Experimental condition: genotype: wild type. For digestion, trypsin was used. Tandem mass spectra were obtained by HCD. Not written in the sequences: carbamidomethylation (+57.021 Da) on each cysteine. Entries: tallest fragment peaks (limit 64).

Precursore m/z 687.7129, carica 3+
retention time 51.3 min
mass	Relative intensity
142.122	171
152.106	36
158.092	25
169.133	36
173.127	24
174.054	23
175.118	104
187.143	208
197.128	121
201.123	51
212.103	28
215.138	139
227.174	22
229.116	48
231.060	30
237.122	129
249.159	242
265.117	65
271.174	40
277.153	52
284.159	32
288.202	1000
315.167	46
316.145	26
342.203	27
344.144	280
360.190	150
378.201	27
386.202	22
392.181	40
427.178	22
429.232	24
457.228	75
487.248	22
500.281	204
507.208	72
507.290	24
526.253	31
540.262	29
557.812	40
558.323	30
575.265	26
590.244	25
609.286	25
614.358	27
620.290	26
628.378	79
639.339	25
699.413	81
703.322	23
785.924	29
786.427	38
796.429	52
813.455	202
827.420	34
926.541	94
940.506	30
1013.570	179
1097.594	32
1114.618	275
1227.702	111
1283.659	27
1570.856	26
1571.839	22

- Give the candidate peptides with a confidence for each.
  ITYIDDLLTSINAKPDLR
Confidence in the match: 99%
Next best: -

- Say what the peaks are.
  - y1-17, 158.092
- SI-28 internal, 173.127
- y1, 175.118
- a2, 187.143
- b2-18, 197.128
- SI internal, 201.123
- b2, 215.138
- LL internal, 227.174
- ID internal, 229.116
- DD internal, 231.060
- TY-28 internal, 237.122
- YI-28 internal, 249.159
- TY internal, 265.117
- y2-17, 271.174
- YI internal, 277.153
- y2, 288.202
- SIN internal, 315.167
- DLL internal, 342.203
- IDD internal, 344.144
- b3-18, 360.190
- b3, 378.201
- y3-17, 386.202
- YID internal, 392.181
- IDDL internal, 457.228
- y4, 500.281
- YIDD internal, 507.208
- y9^2, 507.290
- y10^2, 557.812
- y11^2, 614.358
- y5, 628.378
- y6, 699.413
- b6-18, 703.322
- y14^2, 785.924
- y14^2+i, 786.427
- y7-17, 796.429
- y7, 813.455
- y8, 926.541
- y9, 1013.570
- y10-17, 1097.594
- y10, 1114.618
- y11, 1227.702

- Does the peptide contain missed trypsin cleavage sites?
  No.

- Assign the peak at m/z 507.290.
  m/z 507.290 = y9^2; the last 9 residues (SINAKPDLR), charge 2+.

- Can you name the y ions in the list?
  y1, y2, y4, y5, y6, y7, y8, y9, y10, y11 and y14.